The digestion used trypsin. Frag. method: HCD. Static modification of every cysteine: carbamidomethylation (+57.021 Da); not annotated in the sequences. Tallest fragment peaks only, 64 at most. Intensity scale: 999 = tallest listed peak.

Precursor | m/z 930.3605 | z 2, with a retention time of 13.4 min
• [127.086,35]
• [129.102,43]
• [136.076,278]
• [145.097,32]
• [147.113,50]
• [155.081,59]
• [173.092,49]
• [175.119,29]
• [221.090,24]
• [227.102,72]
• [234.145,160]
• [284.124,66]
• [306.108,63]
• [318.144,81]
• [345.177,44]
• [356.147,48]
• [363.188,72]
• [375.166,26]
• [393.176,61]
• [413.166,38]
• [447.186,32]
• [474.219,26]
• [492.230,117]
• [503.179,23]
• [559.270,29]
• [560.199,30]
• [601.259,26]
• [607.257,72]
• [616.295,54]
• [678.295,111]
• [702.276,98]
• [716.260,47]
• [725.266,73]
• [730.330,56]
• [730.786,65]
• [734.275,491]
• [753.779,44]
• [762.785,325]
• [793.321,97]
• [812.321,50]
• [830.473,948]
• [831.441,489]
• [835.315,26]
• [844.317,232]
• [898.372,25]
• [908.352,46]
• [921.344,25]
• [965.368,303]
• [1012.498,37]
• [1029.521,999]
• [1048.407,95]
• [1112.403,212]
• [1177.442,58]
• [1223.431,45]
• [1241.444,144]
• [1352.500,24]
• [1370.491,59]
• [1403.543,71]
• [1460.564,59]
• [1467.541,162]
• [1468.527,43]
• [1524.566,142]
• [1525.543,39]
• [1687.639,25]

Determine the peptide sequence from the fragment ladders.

Precursor neutral mass is 1858.706 Da (m/z 930.3605, charge state 2+).

Start at 19.018 (water plus a proton) and follow the y series from the C-terminus:
y1 147.113: +128.095 = K
y2 234.145: +87.032 = S
y3 363.188: +129.043 = E
y4 492.230: +129.042 = E
y5 607.257: +115.027 = D
y6 678.295: +71.038 = A
y7 793.321: +115.026 = D
y8 908.352: +115.031 = D
y9 965.368: +57.016 = G
y10 1112.403: +147.035 = M(+15.99)
y11 1241.444: +129.041 = E
y12 1370.491: +129.047 = E
y13 1467.541: +97.050 = P
y14 1524.566: +57.025 = G
y15 1687.639: +163.073 = Y
Last y ion to whole peptide (MH+): 172.07 = a gap that fits A + T (order open)

The b series goes from the N-terminus, and its starting value is a proton (1.007):
b2 173.092: +172.085 = a gap that fits A + T (order open)
b4 393.176: +220.084 = a gap that fits G + Y (order open)

Reading, N- to C-terminus: (172.085 Da)YGPEEM[Oxidation]GDDADEESK (unresolved stretches are given as masses).

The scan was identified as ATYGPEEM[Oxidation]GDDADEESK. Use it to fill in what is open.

172.085 = AT (calculated 172.085)
The peptide's calculated mass is 1858.705 Da.

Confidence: 0.99
Fragment annotation:
734.275: y13++
762.785: y14++
965.368: y9+
136.076: Imm-Y
844.317: y15++
1112.403: y10+
1467.541: y13+
234.145: y2+
1241.444: y11+
1524.566: y14+
492.230: y4+
678.295: y6+
702.276: y13-CH4SO++
793.321: y7+
1048.407: y10-CH4SO+
318.144: b3-H2O+
725.266: y13-H2O++
363.188: y3+
607.257: y5+
227.102: PE internal
1403.543: y13-CH4SO+
284.124: GPE internal
730.786: y14-CH4SO++
393.176: b4+
155.081: b2-H2O+
1370.491: y12+
1460.564: y14-CH4SO+
1177.442: y11-CH4SO+
147.113: y1+
812.321: y15-CH4SO++
173.092: b2+
356.147: PEE internal
908.352: y8+
1223.431: y11-H2O+
345.177: y3-H2O+
753.779: y14-H2O++
129.102: y1-H2O+
413.166: GPEE internal
145.097: a2+
447.186: YGPE internal
560.199: PEEM[Oxidation]G internal
601.259: b6-H2O+
474.219: y4-H2O+
375.166: b4-H2O+
835.315: y15-H2O++
1687.639: y15+
221.090: YG internal
503.179: PEEM[Oxidation] internal